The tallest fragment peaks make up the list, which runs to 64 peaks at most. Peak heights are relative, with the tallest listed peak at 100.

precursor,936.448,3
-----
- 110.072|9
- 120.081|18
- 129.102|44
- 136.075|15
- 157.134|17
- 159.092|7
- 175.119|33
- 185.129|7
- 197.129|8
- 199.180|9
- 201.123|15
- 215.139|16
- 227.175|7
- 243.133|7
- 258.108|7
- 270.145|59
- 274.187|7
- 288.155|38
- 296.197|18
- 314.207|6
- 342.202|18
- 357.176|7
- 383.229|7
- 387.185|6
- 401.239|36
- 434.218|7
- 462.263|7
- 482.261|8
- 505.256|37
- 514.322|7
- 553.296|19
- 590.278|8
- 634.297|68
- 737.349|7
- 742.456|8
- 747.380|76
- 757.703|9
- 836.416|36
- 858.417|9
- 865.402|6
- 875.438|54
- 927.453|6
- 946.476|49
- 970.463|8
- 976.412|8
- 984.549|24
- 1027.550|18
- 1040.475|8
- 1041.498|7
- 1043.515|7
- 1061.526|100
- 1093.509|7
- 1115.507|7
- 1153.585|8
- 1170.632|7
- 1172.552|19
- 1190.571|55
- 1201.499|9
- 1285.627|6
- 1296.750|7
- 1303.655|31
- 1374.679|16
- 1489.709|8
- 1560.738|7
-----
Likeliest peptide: SSILLDVKPWDDETDM(ox)AQLEAC(cam)VR (prob. 0.99)
PTMs: oxidation on M16 and carbamidomethylation on C22
Chemical formula: C119H191N31O43S2
Calculated mass: 2806.3153 Da
Matched intensity: 50%
Cleavages seen: 13 of 23
Protein: Elongation factor 1-delta (EEF1D, P29692)
Interpreted peaks: 159.092 (W immonium), 175.119 (y1), 199.180 (int(IL-CO)), 201.123 (int(SI)), 215.139 (int(LE-CO)), 227.175 (int(IL)), 243.133 (int(LE)), 270.145 (b3-H2O), 274.187 (y2), 288.155 (b3), 296.197 (int(SIL-H2O)), 314.207 (int(SIL)), 342.202 (int(LLD)), 383.229 (b4-H2O), 401.239 (b4), 434.218 (y3), 505.256 (y4), 514.322 (b5), 634.297 (y5), 747.380 (y6), 858.417 (y7-NH3), 875.438 (y7), 946.476 (y8), 976.412 (y16^2), 1093.509 (y9)

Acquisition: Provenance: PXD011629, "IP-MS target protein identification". Antibody cross-linked to CNBr-activated Sepharose 4B, pull-down from membrane or nuclear extracts; target band excised from Coomassie-stained SDS-PAGE, in-gel digested; LC-MS/MS on Q Exactive or LTQ Orbitrap Velos. Recorded for this sample: material: SDS-PAGE gel band of immunoprecipitate; treatment: immunoprecipitation with monoclonal antibody; extract: antibody pull-down, in-gel digest. Proteins were digested with trypsin. Which fragmentation method? HCD.